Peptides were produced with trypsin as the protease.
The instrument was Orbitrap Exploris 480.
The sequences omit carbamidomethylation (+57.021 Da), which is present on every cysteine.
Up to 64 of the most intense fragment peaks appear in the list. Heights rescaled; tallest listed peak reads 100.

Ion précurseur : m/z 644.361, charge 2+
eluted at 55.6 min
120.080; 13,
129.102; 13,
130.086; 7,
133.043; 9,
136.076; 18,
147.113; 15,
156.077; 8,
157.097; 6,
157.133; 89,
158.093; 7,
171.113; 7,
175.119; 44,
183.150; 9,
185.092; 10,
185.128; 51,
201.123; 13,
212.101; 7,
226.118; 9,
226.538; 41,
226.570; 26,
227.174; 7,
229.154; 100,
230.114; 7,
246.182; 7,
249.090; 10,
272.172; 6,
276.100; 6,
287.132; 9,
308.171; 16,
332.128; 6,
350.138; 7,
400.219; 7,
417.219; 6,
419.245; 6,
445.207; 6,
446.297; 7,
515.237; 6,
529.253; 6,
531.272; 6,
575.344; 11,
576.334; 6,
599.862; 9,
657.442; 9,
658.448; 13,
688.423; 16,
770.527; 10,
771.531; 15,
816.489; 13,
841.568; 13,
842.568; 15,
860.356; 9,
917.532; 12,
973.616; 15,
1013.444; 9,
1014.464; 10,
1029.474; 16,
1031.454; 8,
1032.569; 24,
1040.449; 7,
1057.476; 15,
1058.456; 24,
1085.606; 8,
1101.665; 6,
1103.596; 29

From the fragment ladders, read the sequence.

The precursor's neutral mass is 1286.707 Da, given m/z 644.361 and charge 2+.

The y series goes from the C-terminus, and its starting value is water plus a proton (19.018):
y1 147.113: +128.095 = K
y2 246.182: +99.069 = V
y4 446.297: +200.115 = a gap that fits L/I + S, or T + V (order open)
y5 575.344: +129.047 = E
y6 688.423: +113.079 = L/I
y7 816.489: +128.066 = Q
y8 917.532: +101.043 = T
y9 1032.569: +115.037 = D
y10 1103.596: +71.027 = A
Last y -> MH+ (whole peptide): 184.12 = a gap that fits A + L/I (order open)

Together the steps give <gap 184.12>ADTQLE<gap 200.115>VK, with each open stretch written as its mass. Read L as L or I.

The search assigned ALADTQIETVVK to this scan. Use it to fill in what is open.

AL accounts for the 184.12 gap (calc. 184.121).
TV accounts for the 200.115 gap (calc. 200.116).
The whole peptide comes to 1286.708 Da, against 1286.707 measured.

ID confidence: confident
Interpreted peaks: y1-H2O 129.102, y1-NH3 130.086, y1 147.113, a2 157.133, b2 185.128, y2-NH3 229.154, y2 246.182, y4 446.297, y5 575.344, y6 688.423, y7 816.489, y8 917.532, y9 1032.569, y10 1103.596